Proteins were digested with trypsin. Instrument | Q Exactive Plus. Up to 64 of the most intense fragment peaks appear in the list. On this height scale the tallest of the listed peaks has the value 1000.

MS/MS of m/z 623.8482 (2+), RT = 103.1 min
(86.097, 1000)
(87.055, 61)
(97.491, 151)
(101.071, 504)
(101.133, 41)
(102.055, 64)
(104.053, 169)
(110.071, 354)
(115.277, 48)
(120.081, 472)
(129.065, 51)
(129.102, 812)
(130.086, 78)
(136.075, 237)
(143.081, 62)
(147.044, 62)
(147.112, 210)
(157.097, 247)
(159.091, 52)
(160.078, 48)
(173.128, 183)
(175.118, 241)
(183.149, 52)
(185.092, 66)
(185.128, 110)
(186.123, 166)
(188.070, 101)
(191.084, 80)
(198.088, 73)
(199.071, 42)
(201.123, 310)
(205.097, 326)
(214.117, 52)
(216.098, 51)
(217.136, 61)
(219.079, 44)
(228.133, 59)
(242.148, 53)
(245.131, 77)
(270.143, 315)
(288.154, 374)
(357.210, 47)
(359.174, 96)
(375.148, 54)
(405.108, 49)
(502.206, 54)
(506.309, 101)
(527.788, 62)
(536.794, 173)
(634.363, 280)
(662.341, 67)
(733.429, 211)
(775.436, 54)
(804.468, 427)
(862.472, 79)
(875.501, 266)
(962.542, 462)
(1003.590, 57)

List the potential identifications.
GVQSAAVQAFLR
Certainty: very strong

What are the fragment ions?
175.118 → y1
506.309 → y4
634.363 → y5
733.429 → y6
804.468 → y7
875.501 → y8
962.542 → y9
157.097 → b2
536.794 → y10-H2O²⁺
129.102 → a2
143.081 → internal AA
198.088 → internal QS-H2O
216.098 → internal QS
228.133 → internal VQ
242.148 → internal AAV
86.097 → L/I immonium
101.071 → Q immonium
120.081 → F immonium